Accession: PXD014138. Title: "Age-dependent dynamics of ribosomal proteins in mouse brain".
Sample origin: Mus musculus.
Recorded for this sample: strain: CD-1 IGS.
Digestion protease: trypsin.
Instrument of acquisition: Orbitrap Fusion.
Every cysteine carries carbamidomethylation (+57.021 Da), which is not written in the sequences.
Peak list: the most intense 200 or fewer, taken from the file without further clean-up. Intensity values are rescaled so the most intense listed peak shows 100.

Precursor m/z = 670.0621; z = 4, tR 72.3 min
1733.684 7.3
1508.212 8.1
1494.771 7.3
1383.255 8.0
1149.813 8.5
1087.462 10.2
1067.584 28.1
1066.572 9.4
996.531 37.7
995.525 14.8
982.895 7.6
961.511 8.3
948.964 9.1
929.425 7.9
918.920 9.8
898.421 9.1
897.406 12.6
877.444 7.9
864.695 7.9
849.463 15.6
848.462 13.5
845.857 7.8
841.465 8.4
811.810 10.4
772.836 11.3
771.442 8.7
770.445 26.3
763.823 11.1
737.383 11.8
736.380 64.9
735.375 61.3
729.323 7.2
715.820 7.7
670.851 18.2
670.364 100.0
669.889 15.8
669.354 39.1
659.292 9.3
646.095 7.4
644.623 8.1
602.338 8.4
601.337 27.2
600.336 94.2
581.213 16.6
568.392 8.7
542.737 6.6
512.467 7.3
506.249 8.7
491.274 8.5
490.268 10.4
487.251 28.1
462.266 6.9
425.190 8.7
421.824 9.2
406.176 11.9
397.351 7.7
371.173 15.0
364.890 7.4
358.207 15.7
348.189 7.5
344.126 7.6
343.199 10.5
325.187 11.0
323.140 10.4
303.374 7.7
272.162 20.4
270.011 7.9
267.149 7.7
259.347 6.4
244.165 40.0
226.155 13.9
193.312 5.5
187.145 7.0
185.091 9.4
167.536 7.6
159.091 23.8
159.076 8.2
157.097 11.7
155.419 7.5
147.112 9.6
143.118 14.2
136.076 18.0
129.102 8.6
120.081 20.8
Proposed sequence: SPWSM(ox)DENLMHISYEAGILENPK (prob. 0.50); else SPWSMDENLM(ox)HISYEAGILENPK (prob. 0.50)
These differ only in where the modification sits.
Measured neutral mass: 2676.219 Da
Annotation, assuming the first: 600.34 (y5), 244.17 (y2), 487.25 (y4), 601.34 (y5 iso1), 770.45 (y7), 159.09 (W immonium), 136.08 (Y immonium), 358.21 (y3), 371.17 (b3), 226.16 (y2-H2O), 157.10 (a2), 772.84 (b13²⁺), 763.82 (b13-H2O²⁺), 1087.46 (b19-NH3²⁺), 147.11 (y1), 185.09 (b2), 771.44 (y7 iso1), 129.10 (y1-H2O), 602.34 (y5 iso2), 841.47 (y8), 845.86 (b14-NH3²⁺), 982.90 (b17²⁺), 729.32 (b12²⁺)